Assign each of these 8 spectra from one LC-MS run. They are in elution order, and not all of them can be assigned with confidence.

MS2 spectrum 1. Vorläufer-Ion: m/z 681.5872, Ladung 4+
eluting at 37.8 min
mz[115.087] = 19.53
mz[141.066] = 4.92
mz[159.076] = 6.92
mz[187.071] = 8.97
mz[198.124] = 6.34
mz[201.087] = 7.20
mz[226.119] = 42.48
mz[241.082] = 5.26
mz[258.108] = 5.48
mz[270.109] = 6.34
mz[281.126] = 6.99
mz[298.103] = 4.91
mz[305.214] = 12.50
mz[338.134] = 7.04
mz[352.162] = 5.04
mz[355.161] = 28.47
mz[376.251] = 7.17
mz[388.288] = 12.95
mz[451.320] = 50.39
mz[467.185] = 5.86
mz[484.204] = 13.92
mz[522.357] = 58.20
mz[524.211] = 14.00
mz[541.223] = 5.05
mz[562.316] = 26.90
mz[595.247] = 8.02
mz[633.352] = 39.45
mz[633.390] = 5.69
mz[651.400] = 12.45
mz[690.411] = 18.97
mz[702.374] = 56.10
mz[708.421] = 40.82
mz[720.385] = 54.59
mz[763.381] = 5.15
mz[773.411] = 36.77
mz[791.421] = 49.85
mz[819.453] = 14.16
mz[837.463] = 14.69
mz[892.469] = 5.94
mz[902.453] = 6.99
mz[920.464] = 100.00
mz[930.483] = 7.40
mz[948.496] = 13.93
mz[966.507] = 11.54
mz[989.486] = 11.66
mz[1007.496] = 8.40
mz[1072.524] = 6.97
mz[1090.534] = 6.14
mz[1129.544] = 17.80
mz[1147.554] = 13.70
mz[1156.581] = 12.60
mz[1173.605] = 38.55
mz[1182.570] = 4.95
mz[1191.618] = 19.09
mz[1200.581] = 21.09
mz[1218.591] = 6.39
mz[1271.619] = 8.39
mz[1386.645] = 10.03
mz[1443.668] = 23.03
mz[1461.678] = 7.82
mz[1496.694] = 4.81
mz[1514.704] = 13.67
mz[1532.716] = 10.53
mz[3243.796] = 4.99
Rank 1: (+304.21)-AGEASAEST(-18.01)GAADGAPQEEGEAK(+304.21) 0.85; (+304.21)-AGEASAES(-18.01)TGAADGAPQEEGEAK(+304.21) 0.05
Modified residues: a TMTpro tag on the N-terminus, dehydration on T9 and a TMTpro tag on K23
From protein: Brain acid soluble protein 1 (Basp1, Q05175)
Position in protein: 123-145
Observed mass: 2722.320 Da
Peak annotations for the leading candidate: 141.066: int. T(-18.01)G, 159.076: int. AS, 187.071: int. GE, 198.124: int. PQ-CO, 201.087: int. EA, 226.119: int. PQ, 258.108: int. QE, 305.214: whole tag, 355.161: int. PQE, 376.251: b1, 451.320: y1, 484.204: int. PQEE, 522.357: y2, 541.223: int. PQEEG, 562.316: b3, 633.352: b4, 633.390: y3-H2O, 651.400: y3, 690.411: y4-H2O, 702.374: b5-H2O, 708.421: y4, 720.385: b5, 773.411: b6-H2O, 791.421: b6, 819.453: y5-H2O, 837.463: y5, 892.469: a7, 920.464: b7, 948.496: y6-H2O, 966.507: y6, 989.486: b8-H2O, 1007.496: b8, 1072.524: b9-H2O, 1090.534: b9, 1129.544: b10-H2O, 1147.554: b10, 1173.605: y8-H2O, 1191.618: y8, 1200.581: b11-H2O, 1218.591: b11, 1271.619: b12-H2O, 1386.645: b13-H2O, 1443.668: b14-H2O, 1461.678: b14, 1514.704: b15-H2O, 1532.716: b15

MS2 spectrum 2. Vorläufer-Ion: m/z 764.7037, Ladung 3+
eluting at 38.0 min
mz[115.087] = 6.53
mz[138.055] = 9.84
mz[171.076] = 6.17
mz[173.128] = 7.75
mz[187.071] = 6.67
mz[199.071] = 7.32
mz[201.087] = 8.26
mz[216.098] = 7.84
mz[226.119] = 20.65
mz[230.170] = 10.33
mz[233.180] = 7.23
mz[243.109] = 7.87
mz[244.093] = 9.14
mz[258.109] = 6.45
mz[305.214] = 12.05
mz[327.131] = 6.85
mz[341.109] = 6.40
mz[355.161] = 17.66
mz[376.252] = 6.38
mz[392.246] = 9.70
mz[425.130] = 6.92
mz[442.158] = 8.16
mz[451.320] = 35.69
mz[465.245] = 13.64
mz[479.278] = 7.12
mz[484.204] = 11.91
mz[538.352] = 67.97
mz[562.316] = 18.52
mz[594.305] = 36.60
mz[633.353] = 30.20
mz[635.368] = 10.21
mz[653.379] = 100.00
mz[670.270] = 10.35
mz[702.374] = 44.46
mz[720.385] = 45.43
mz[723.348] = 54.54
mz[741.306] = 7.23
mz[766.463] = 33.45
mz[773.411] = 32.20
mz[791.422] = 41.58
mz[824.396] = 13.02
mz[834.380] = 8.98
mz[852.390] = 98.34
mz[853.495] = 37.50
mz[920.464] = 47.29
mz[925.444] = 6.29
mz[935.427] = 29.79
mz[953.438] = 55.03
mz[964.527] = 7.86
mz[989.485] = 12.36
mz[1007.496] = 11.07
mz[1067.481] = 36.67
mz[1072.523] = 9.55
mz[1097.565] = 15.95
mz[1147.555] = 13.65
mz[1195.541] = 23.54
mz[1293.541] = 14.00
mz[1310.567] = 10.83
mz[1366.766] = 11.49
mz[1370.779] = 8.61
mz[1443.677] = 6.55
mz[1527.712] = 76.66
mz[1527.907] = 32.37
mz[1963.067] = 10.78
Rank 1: (+304.21)-SSDEETNQDESLDSK(+304.21) 0.99
Modified residues: a TMTpro tag on the N-terminus and a TMTpro tag on K15
Observed mass: 2291.089 Da
Peak annotations: 216.098: int. TN, 243.109: int. NQ, 244.093: int. QD, 305.214: whole tag, 392.246: b1, 451.320: y1, 479.278: b2, 538.352: y2, 594.305: b3, 635.368: y3-H2O, 653.379: y3, 723.348: b4, 766.463: y4, 824.396: a5, 834.380: b5-H2O, 852.390: b5, 853.495: y5, 925.444: a6, 935.427: b6-H2O, 953.438: b6, 964.527: y6-H2O, 1067.481: b7, 1097.565: y7, 1195.541: b8, 1293.541: b9-NH3, 1310.567: b9

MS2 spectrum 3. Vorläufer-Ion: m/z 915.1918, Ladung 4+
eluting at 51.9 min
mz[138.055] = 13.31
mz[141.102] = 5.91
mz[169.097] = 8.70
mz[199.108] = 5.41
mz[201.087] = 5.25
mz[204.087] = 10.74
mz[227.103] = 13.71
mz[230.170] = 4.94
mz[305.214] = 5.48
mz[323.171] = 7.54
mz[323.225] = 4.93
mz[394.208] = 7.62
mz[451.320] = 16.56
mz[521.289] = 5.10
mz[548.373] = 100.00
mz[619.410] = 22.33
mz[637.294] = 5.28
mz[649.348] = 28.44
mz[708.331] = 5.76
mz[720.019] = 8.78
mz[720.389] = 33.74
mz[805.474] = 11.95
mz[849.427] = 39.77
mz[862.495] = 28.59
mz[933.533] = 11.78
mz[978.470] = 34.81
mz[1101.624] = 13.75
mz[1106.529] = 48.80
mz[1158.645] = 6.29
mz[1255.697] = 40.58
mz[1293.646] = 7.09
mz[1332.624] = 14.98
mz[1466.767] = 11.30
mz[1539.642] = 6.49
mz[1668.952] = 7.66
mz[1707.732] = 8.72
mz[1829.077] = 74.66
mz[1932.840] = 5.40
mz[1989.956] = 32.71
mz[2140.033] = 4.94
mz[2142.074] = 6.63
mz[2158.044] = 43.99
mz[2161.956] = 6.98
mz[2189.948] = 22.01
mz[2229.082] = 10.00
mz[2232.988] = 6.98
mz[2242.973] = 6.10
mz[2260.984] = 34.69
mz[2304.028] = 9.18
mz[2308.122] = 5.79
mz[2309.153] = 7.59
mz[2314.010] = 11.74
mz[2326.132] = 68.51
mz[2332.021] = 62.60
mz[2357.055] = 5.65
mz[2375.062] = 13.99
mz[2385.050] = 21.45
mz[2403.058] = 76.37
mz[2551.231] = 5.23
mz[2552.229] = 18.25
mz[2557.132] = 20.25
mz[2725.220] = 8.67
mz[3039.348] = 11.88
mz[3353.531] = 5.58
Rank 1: (+304.21)-SEGAAEEQPEPAPAPEQEAAAPGPAAGGEAPK(+304.21) and a calcium ion in place of two protons (+37.947 Da), position not fixed by the fragments 0.90
From protein: Brain acid soluble protein 1 (Basp1, Q05175)
Position in protein: 91-122
Observed mass: 3656.738 Da
Peak annotations: 141.102: int. PA-CO, 169.097: int. PA, 199.108: int. PE-CO, 201.087: int. AE, 227.103: int. PE, 305.214: whole tag, 323.171: int. APGP, 394.208: int. PGPAA, 451.320: y1, 521.289: b2, 548.373: y2, 619.410: y3, 649.348: b4, 720.389: b5, 805.474: y5, 849.427: b6, 862.495: y6, 933.533: y7, 978.470: b7, 1101.624: y9, 1106.529: b8, 1158.645: y10, 1255.697: y11, 1332.624: b10, 1932.840: b16, 1989.956: y18, 2140.033: y20-H2O, 2158.044: y20, 2161.956: a18, 2189.948: b18, 2229.082: y21, 2232.988: a19, 2242.973: b19-H2O, 2260.984: b19, 2304.028: a20, 2308.122: y22-H2O, 2314.010: b20-H2O, 2326.132: y22, 2332.021: b20, 2375.062: a21, 2385.050: b21-H2O, 2403.058: b21, 2552.229: y24, 2557.132: b23, 2725.220: b25, 3039.348: b29

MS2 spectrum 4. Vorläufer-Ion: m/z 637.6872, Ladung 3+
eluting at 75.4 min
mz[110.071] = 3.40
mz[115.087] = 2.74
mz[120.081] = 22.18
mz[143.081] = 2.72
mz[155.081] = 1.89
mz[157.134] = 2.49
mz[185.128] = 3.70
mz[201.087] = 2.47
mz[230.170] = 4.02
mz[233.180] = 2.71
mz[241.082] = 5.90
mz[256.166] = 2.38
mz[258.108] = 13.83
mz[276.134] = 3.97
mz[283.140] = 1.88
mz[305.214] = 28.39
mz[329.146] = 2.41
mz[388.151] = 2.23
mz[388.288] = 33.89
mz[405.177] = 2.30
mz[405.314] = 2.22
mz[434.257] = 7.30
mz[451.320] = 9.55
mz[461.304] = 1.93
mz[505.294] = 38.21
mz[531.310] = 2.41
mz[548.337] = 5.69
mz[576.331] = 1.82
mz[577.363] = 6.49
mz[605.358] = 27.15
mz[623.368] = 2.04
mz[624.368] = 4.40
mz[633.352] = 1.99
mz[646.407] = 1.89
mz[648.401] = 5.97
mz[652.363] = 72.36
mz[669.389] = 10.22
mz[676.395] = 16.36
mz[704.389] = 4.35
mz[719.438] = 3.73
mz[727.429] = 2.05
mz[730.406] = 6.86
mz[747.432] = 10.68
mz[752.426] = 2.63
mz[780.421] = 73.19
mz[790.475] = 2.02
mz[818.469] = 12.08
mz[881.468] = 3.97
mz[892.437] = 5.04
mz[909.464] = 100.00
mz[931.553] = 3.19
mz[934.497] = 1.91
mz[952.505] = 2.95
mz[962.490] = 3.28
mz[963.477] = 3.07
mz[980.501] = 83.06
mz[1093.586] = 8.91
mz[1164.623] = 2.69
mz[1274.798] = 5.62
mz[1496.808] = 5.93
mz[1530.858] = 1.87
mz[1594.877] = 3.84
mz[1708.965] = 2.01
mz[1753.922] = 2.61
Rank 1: (+304.21)-EAFQEALAAAGD(-18.01)K(+304.21) 0.90
Modified residues: a TMTpro tag on the N-terminus, dehydration on D12 and a TMTpro tag on K13
Observed mass: 1910.040 Da
Peak annotations: 115.087: int. AA-CO, 120.081: imm F, 143.081: int. AA, 157.134: int. AL-CO, 185.128: int. AL, 201.087: int. EA, 256.166: int. ALA, 258.108: int. QE, 276.134: int. FQ, 305.214: whole tag, 329.146: int. QEA, 405.177: int. FQE, 434.257: b1, 451.320: y1, 505.294: b2, 531.310: y2-NH3, 548.337: y2, 605.358: y3, 624.368: a3, 652.363: b3, 676.395: y4, 730.406: y5-NH3, 747.432: y5, 752.426: a4, 780.421: b4, 818.469: y6, 881.468: a5, 892.437: b5-NH3, 909.464: b5, 931.553: y7, 952.505: a6, 962.490: b6-H2O, 963.477: b6-NH3, 980.501: b6, 1093.586: b7, 1164.623: b8

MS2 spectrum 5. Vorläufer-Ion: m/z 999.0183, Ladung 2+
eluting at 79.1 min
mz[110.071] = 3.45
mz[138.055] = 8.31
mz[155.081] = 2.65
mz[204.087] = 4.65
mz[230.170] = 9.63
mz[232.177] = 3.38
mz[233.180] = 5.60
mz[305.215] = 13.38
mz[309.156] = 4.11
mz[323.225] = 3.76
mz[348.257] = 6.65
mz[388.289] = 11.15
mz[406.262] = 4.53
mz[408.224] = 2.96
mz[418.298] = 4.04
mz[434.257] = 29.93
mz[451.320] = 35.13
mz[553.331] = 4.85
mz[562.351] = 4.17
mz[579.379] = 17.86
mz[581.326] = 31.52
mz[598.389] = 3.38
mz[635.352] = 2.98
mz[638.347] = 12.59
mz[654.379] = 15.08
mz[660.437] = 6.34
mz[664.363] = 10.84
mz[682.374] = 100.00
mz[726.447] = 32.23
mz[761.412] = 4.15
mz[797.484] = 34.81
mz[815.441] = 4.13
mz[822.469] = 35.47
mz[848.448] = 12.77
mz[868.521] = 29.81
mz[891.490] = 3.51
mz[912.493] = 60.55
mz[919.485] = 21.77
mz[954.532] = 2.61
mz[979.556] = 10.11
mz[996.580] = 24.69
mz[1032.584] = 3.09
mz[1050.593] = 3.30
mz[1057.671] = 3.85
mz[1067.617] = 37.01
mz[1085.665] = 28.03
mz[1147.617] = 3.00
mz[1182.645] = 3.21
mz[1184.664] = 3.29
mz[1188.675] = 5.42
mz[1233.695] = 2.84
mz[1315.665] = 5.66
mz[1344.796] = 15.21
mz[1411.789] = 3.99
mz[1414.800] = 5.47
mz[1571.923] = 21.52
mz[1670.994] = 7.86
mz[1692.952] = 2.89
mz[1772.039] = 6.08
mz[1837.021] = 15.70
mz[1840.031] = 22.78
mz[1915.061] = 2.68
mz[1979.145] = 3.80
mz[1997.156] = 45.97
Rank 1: (+304.21)-EFTPC(+47.98)AQAAFQK(+304.21) 0.90
Modified residues: a TMTpro tag on the N-terminus, trioxidation on C5 and a TMTpro tag on K12
Observed mass: 1996.022 Da
Peak annotations: 305.215: whole tag, 406.262: a1, 434.257: b1, 451.320: y1, 553.331: a2, 562.351: y2-NH3, 579.379: y2, 581.326: b2, 654.379: a3, 664.363: b3-H2O, 682.374: b3, 726.447: y3, 761.412: b4-H2O, 797.484: y4, 868.521: y5, 979.556: y6-NH3, 996.580: y6, 1050.593: y7-NH3, 1067.617: y7, 1315.665: y9

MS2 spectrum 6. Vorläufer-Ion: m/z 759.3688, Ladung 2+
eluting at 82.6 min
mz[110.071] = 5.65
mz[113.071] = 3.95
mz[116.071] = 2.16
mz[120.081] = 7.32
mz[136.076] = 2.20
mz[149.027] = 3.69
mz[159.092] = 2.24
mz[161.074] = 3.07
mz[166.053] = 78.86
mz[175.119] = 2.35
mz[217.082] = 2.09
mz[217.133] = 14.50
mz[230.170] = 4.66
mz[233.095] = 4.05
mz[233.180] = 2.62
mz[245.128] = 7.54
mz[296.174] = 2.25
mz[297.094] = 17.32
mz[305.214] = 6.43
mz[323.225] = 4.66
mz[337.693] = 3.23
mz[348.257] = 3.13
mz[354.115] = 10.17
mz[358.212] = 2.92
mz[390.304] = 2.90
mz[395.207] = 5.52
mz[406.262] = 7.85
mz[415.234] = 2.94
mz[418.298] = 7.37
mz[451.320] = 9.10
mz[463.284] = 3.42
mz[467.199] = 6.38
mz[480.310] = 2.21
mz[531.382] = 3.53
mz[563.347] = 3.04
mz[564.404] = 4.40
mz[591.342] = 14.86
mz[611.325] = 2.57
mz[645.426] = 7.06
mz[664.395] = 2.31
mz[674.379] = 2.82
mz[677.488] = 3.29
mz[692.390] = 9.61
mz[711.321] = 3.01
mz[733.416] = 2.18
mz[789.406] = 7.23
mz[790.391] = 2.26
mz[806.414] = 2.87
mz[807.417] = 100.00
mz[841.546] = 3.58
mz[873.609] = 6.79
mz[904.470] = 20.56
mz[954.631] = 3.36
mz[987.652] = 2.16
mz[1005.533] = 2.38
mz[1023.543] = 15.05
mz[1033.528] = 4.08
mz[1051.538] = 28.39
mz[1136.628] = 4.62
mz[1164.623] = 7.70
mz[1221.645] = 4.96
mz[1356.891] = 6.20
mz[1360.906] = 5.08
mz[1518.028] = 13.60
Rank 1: (+304.21)-TGQTDPFLGMM(+15.99) 0.99
Modified residues: a TMTpro tag on the N-terminus and oxidation on M11
From protein: NAD-dependent protein deacetylase sirtuin-2 (Sirt2, Q5RJQ4)
Position in protein: 253-263
Observed mass: 1516.723 Da
Peak annotations: 120.081: imm F, 166.053: y1, 217.082: int. TD, 217.133: int. PF-CO, 233.095: y2-CH4SO, 245.128: int. PF, 297.094: y2, 305.214: whole tag, 354.115: y3, 358.212: int. PFL, 406.262: b1, 415.234: int. PFLG, 463.284: b2, 467.199: y4, 563.347: a3, 591.342: b3, 664.395: a4, 674.379: b4-H2O, 692.390: b4, 711.321: y6, 789.406: b5-H2O, 790.391: b5-NH3, 807.417: b5, 904.470: b6, 1023.543: a7, 1033.528: b7-H2O, 1051.538: b7, 1136.628: a8, 1164.623: b8, 1221.645: b9

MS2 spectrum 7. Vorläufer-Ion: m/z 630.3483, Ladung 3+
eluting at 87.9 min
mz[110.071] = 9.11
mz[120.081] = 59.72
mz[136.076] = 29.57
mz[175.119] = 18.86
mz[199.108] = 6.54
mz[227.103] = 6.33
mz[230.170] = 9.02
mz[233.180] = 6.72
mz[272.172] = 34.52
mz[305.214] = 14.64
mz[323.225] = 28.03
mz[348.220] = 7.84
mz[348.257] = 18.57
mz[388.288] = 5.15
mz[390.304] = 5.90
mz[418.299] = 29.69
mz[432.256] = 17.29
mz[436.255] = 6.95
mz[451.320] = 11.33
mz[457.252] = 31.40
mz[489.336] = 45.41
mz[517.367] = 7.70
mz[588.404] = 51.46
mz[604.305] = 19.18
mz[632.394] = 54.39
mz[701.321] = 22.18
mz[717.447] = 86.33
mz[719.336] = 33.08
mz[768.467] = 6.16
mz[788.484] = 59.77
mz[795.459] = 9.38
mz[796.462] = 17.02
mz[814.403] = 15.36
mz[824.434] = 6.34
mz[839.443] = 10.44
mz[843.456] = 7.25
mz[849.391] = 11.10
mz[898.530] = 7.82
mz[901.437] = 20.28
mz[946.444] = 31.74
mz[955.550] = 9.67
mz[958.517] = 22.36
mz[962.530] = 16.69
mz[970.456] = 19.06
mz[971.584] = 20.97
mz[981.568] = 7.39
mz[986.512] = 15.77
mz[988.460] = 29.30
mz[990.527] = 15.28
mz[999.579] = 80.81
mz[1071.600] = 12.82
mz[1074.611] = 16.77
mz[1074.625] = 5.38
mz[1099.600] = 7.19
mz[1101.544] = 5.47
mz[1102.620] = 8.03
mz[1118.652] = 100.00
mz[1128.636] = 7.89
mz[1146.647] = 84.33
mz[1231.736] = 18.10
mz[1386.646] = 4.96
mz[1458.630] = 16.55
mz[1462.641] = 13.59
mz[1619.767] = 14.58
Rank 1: (+304.21)-LAVEALSSLD(-18.01)GDLSGR 0.70; (+304.21)-LAVEALSS(-18.01)LDGDLSGR 0.15
From protein: Creatine kinase B-type (Ckb, P07335)
Position in protein: 157-172
Observed mass: 1888.023 Da
Peak annotations for the leading candidate: 175.119: y1, 305.214: whole tag, 390.304: a1, 418.299: b1, 432.256: y4, 489.336: b2, 588.404: b3, 604.305: y6, 701.321: y7, 717.447: b4, 788.484: b5, 814.403: y8, 901.437: y9, 970.456: y10-H2O, 988.460: y10, 1101.544: y11

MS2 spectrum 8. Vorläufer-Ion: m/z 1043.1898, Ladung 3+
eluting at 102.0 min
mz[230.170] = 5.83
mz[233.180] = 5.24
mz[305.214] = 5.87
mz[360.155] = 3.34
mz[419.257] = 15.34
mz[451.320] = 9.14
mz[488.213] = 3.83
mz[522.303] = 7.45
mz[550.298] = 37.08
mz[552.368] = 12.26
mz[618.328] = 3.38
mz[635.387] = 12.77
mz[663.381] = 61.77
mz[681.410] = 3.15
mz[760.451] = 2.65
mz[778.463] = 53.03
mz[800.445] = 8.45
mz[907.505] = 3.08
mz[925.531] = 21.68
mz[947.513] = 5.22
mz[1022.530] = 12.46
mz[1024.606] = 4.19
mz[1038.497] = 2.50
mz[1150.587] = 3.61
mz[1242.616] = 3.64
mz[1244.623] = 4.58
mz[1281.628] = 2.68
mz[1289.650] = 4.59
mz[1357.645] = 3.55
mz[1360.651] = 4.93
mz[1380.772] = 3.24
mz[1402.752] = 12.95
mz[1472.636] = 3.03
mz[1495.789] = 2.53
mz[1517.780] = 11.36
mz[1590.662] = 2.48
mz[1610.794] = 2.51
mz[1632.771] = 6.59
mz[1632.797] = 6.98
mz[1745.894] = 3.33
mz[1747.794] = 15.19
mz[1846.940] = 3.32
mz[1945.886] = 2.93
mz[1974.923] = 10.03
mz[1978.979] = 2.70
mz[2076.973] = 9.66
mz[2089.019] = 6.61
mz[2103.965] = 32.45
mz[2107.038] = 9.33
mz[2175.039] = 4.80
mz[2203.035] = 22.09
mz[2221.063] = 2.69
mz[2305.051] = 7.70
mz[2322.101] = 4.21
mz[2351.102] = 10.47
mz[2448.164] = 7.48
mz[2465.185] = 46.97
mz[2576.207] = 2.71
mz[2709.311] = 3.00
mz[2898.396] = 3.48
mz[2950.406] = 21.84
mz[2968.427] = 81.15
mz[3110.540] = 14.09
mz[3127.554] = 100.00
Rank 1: (+304.21)-NMIPFDQMTIDDLNEVFPETK(+304.21), carrying a sodium ion in place of a proton (+21.982 Da) at an undetermined site 0.90
From protein: ATP synthase peripheral stalk subunit d, mitochondrial (Atp5pd, P31399)
Position in protein: 124-144
Observed mass: 3126.548 Da
Peak annotations: 305.214: whole tag, 360.155: int. PFD, 419.257: b1, 451.320: y1, 488.213: int. PFDQ, 522.303: a2, 550.298: b2, 552.368: y2, 635.387: a3, 663.381: b3, 681.410: y3, 760.451: y4-H2O, 778.463: y4, 907.505: b5, 925.531: y5, 1022.530: b6, 1024.606: y6, 1150.587: b7, 1281.628: b8, 1380.772: y9, 1517.780: y10, 1610.794: b11, 1632.797: y11, 1745.894: y12, 1747.794: b12, 1846.940: y13, 1974.923: b14, 2089.019: y15-NH3, 2103.965: b15, 2175.039: a16, 2203.035: b16, 2221.063: y16, 2351.102: y17-NH3, 2448.164: y18-NH3, 2465.185: y18, 2576.207: b19, 2709.311: y20, 3127.554: precursor

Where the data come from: Source species: Rattus norvegicus. The sample: material: hippocampus; time: aged (70 weeks old at start); tmt mix: ethanol gavage and water gavage rats; fraction: 1. Digestion protease: trypsin. Instrument = Q Exactive HF.